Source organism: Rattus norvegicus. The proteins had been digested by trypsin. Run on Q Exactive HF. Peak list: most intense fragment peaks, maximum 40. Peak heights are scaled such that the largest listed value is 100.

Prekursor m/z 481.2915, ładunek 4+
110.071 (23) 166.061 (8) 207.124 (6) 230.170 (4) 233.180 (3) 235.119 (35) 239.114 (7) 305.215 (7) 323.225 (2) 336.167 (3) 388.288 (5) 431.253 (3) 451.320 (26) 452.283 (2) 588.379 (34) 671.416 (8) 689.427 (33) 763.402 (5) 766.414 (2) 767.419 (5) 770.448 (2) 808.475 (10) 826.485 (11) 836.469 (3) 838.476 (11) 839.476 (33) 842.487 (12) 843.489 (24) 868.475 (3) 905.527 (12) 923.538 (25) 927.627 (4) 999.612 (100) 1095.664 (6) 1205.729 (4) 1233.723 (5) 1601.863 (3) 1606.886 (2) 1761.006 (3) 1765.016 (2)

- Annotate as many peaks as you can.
  451.320	y1
588.379	y2
689.427	y3
826.485	y4
923.538	y5
452.283	b1
999.612	b3
1233.723	b5
671.416	y3-H2O
808.475	y4-H2O
905.527	y5-H2O
1205.729	a5
207.124	internal PH-CO
235.119	internal PH
239.114	internal HT
336.167	internal PHT
110.071	immonium H
305.215	cleaved tag

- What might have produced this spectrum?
  [TMTpro]-FK[TMTpro]DPHTHK[TMTpro] (very strong)